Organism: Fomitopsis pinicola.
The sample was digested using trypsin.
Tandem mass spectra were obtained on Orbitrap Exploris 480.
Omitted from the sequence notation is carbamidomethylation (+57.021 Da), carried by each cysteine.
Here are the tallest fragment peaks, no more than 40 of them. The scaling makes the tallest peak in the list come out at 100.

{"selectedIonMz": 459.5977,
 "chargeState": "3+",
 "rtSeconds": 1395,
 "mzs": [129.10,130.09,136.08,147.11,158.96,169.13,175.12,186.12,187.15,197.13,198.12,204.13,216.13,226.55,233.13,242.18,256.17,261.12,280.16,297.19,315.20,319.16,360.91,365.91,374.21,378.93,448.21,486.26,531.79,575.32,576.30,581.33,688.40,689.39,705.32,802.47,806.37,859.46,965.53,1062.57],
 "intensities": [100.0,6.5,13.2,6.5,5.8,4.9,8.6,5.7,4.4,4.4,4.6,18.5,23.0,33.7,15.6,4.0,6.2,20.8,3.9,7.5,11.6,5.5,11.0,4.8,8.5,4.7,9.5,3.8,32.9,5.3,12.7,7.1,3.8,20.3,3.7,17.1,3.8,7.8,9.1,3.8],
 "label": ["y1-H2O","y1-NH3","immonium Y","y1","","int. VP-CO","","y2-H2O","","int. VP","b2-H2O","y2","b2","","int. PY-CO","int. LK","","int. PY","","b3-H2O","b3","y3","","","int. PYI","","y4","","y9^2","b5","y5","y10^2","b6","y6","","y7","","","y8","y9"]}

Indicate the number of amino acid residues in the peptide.
Its length is 12 residues.

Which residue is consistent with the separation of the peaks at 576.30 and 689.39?
The difference is 113.09, which corresponds to leucine or isoleucine (L/I), residue mass 113.08.

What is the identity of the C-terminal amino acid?
K (lysine).

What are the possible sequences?
1. SKVPYILKEDGK [99%]

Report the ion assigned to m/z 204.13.
Identity of m/z 204.13: y2 - the last 2 residues (GK), charge 1+.